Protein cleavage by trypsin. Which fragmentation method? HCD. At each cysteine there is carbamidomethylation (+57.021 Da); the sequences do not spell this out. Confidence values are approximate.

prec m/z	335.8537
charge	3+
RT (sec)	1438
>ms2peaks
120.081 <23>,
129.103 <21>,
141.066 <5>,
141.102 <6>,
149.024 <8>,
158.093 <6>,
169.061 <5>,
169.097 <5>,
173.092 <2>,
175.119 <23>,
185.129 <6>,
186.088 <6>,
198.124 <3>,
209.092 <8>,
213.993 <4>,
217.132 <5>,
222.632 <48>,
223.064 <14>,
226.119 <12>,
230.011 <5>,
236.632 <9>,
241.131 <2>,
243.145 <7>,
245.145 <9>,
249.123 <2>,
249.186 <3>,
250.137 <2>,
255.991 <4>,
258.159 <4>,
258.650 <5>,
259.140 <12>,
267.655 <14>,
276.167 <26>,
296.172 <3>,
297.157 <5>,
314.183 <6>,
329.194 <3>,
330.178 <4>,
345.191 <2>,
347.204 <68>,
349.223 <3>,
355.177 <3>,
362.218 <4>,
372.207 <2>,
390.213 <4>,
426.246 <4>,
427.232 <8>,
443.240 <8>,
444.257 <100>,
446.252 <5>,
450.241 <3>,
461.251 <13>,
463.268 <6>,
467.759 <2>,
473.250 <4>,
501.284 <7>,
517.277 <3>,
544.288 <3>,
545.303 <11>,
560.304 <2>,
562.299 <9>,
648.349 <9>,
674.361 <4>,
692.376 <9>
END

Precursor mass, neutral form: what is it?
1004.539 Da, i.e. (m/z − 1.00728) × 3.

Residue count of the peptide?
9 residues long.

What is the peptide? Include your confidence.
ANKFTPATR
ID confidence: secure

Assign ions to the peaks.
175.119 = y1, 276.167 = y2, 347.204 = y3, 444.257 = y4, 222.632 = y4++, 545.303 = y5, 692.376 = y6, 467.759 = y8++, 186.088 = b2, 314.183 = b3, 461.251 = b4, 562.299 = b5, 330.178 = b6++, 258.159 = y2-H2O, 259.140 = y2-NH3, 329.194 = y3-H2O, 426.246 = y4-H2O, 427.232 = y4-NH3, 674.361 = y6-H2O, 169.061 = b2-NH3, 296.172 = b3-H2O, 297.157 = b3-NH3, 443.240 = b4-H2O, 544.288 = b5-H2O, 158.093 = a2, 141.102 = int. PA-CO, 169.097 = int. PA, 173.092 = int. AT, 243.145 = int. NK, 249.123 = int. FT, 390.213 = int. NKF, 120.081 = immonium F

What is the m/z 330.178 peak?
The ion b6++ accounts for m/z 330.178: the first 6 residues (ANKFTP), charge 2+.

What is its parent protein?
Sideroflexin-5 (SFXN5, Q8TD22), residues 188 to 196.